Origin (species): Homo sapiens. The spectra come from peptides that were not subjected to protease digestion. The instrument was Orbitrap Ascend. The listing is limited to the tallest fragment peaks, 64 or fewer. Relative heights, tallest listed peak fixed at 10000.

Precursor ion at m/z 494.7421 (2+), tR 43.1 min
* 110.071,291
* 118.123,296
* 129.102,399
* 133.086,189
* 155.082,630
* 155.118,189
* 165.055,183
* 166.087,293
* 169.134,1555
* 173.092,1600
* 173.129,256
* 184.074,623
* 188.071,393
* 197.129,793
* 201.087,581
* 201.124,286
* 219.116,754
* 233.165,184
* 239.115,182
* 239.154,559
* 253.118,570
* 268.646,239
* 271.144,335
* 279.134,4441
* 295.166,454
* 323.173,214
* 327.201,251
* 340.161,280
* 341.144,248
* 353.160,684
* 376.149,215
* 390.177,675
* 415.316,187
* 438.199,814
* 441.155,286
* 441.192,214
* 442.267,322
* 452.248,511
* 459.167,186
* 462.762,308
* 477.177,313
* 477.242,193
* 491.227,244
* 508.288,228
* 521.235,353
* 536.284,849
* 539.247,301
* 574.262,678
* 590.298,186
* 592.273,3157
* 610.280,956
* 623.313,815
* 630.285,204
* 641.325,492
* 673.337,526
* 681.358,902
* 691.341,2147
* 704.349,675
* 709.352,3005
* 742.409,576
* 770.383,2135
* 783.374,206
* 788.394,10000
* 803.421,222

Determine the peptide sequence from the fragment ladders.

Precursor: m/z 494.7421; charge: 2+; neutral mass: 987.470 Da.

Stepping through the y ions from the C-terminus, beginning from water plus a proton (19.018):
y1 166.087: +147.069 = F
y2 253.118: +87.031 = S
y3 390.177: +137.059 = H
y4 491.227: +101.050 = T
y5 592.273: +101.046 = T
y6 691.341: +99.068 = V
y7 788.394: +97.053 = P
MH+ exceeds the last y ion by 200.08, corresponding to a gap that fits A + E (order open)

Combined: <200.08>PVTTHSF. These steps give only the mass of each gap.

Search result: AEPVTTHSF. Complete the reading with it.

200.08 Da is AE, whose residues add up to 200.080.
Total: 987.466 Da calculated, 987.470 Da from the precursor.

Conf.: confident, 99%
Peak labels:
imm. H	110.071
y1	166.087
int. PV-CO	169.134
a2	173.092
int. VT-CO	173.129
int. PV	197.129
b2	201.087
int. VT	201.124
int. TH	239.115
y2	253.118
int. TTH	340.161
y3	390.177
y4	491.227
int. PVTTH	536.284
y5-H2O	574.262
y5	592.273
int. PVTTHS	623.313
y6-H2O	673.337
y6	691.341
y7-H2O	770.383
y7	788.394